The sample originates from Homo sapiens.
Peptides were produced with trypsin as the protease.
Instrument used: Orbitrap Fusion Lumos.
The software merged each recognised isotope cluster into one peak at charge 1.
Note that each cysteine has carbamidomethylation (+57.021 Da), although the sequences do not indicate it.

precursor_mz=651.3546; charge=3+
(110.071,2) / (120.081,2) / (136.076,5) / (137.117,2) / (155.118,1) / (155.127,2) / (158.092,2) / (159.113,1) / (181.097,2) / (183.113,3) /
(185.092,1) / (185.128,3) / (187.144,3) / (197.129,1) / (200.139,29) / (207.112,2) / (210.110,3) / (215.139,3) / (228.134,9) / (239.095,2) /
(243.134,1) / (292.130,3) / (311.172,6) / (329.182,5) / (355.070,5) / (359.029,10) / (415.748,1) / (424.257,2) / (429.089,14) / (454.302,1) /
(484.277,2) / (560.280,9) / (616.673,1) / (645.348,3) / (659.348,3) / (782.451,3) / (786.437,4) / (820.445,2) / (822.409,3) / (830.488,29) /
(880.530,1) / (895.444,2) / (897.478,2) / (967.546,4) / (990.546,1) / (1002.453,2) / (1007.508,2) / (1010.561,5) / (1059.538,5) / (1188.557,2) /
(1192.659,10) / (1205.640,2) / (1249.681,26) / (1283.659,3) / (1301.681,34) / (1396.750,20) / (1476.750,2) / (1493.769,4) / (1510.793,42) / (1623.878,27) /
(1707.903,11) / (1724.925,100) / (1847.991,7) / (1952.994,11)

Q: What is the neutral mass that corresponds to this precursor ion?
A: Computed: 1951.042 Da. Method: (m/z − 1.00728) × 3.

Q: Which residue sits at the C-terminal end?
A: That is arginine (R).

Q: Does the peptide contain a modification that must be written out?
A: Yes, the peptide bears a heavy SILAC label on R18.

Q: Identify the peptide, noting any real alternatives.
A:
1) NITLNFGPQHPAAHGVLR(+10) - 0.99

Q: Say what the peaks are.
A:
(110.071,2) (imm. H) / (120.081,2) (imm. F) / (136.076,5) (unassigned) / (137.117,2) (unassigned) / (155.118,1) (unassigned) / (155.127,2) (unassigned) / (158.092,2) (unassigned) / (159.113,1) (unassigned) / (181.097,2) (unassigned) / (183.113,3) (unassigned) /
(185.092,1) (unassigned) / (185.128,3) (y1) / (187.144,3) (int IT-CO) / (197.129,1) (int IT-H2O) / (200.139,29) (a2) / (207.112,2) (unassigned) / (210.110,3) (unassigned) / (215.139,3) (int IT) / (228.134,9) (b2) / (239.095,2) (unassigned) /
(243.134,1) (unassigned) / (292.130,3) (unassigned) / (311.172,6) (b3-H2O) / (329.182,5) (b3) / (355.070,5) (unassigned) / (359.029,10) (unassigned) / (415.748,1) (y8(2+)) / (424.257,2) (b4-H2O) / (429.089,14) (unassigned) / (454.302,1) (y4) /
(484.277,2) (y9(2+)) / (560.280,9) (unassigned) / (616.673,1) (unassigned) / (645.348,3) (precursor-H2O(3+)) / (659.348,3) (unassigned) / (782.451,3) (unassigned) / (786.437,4) (unassigned) / (820.445,2) (unassigned) / (822.409,3) (unassigned) / (830.488,29) (y8) /
(880.530,1) (unassigned) / (895.444,2) (unassigned) / (897.478,2) (unassigned) / (967.546,4) (y9) / (990.546,1) (unassigned) / (1002.453,2) (unassigned) / (1007.508,2) (unassigned) / (1010.561,5) (unassigned) / (1059.538,5) (unassigned) / (1188.557,2) (unassigned) /
(1192.659,10) (y11) / (1205.640,2) (unassigned) / (1249.681,26) (y12) / (1283.659,3) (unassigned) / (1301.681,34) (unassigned) / (1396.750,20) (y13) / (1476.750,2) (unassigned) / (1493.769,4) (y14-NH3) / (1510.793,42) (y14) / (1623.878,27) (y15) /
(1707.903,11) (y16-NH3) / (1724.925,100) (y16) / (1847.991,7) (unassigned) / (1952.994,11) (unassigned)

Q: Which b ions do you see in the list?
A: b2 and b3.

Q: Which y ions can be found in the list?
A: y1, y4, y8, y9, y11, y12, y13, y14, y15 and y16.

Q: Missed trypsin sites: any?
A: No missed cleavages.

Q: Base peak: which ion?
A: The ion y16 accounts for m/z 1724.925: the last 16 residues (TLNFGPQHPAAHGVLR), charge 1+.